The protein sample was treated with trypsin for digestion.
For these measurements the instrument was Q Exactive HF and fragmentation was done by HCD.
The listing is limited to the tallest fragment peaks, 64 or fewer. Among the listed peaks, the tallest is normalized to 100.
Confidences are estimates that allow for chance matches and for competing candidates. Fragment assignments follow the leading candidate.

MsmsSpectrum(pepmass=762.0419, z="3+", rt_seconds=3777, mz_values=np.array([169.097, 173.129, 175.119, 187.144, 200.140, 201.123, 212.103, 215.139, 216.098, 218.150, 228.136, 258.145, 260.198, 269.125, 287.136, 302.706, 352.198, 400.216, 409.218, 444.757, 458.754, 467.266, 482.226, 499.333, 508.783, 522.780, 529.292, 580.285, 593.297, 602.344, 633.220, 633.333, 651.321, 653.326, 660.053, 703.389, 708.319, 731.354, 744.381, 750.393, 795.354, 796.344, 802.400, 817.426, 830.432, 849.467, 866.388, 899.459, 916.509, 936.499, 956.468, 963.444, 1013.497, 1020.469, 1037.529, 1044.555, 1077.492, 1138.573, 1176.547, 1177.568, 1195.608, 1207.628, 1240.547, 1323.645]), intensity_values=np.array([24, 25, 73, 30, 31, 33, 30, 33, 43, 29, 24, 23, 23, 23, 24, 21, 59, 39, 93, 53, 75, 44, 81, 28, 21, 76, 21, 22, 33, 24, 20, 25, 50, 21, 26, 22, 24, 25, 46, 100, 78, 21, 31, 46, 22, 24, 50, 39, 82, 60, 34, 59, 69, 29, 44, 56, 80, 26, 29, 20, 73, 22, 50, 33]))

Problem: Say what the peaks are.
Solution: b7++ at 409.218, b8+ at 916.509, y9++ at 482.226, y11+ at 1077.492, y7+ at 795.354, b9++ at 522.780, b8++ at 458.754, y9+ at 963.444, b3+ at 352.198, b9+ at 1044.555, y8+ at 866.388, y12+ at 1240.547, b7+ at 817.426, int(TN) at 216.098, b8-NH3+ at 899.459, b7-H2O++ at 400.216, y10-CH4SO+ at 956.468, y5+ at 593.297, y2-NH3+ at 201.123, b2+ at 215.139, y2-H2O+ at 200.140, int(GGP) at 212.103, a2+ at 187.144, y12-CH4SO+ at 1176.547, y2+ at 218.150, y10+ at 1020.469, y7-CH4SO+ at 731.354, int(VQ) at 228.136, int(PA) at 169.097, y6+ at 708.319, b5+ at 602.344, b10+ at 1207.628, b6+ at 703.389, int(PASDM[+15.9949]D) at 633.220

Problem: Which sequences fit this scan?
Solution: ITHIHTNVQYGGPASDM[+15.9949]DIAK
Estimated confidence: 99%
Alternative assignments: none close

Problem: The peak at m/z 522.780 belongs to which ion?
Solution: The m/z 522.780 peak is b9++, meaning the first 9 residues (ITHIHTNVQ), charge 2+.